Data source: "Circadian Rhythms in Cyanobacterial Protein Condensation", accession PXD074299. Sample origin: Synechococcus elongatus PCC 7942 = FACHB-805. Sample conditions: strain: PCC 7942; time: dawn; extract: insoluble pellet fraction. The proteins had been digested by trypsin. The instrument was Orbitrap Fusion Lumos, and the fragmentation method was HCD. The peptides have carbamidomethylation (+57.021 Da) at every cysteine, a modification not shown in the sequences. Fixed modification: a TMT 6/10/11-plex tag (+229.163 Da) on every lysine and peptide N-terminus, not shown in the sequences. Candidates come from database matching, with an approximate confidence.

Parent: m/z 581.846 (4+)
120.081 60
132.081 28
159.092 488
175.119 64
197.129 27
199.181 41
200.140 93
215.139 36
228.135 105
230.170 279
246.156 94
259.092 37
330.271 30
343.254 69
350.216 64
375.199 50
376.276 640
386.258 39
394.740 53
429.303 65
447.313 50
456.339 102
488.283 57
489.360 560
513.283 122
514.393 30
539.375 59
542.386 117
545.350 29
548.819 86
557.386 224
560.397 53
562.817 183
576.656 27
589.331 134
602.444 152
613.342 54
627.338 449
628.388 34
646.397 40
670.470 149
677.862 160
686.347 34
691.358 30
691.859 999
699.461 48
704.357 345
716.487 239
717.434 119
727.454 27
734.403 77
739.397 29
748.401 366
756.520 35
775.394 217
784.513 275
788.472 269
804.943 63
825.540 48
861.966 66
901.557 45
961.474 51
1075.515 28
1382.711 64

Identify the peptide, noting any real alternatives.
RVPEEQGVEELINLIK (confident)

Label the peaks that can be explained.
376.276 y1, 489.360 y2, 602.444 y3, 716.487 y4, 513.283 b7 2+, 562.817 b8 2+, 627.338 b9 2+, 1382.711 b10, 691.859 b10 2+, 748.401 b11 2+, 804.943 b12 2+, 861.966 b13 2+, 699.461 y4-NH3, 739.397 b11-H2O 2+, 197.129 int(VP), 200.140 int(IN-CO), 228.135 int(IN), 259.092 int(EE), 230.170 intact tag

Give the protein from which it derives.
4-hydroxy-3-methylbut-2-en-1-yl diphosphate synthase (ferredoxin) (ispG, Q31QC4), residues 380 to 395.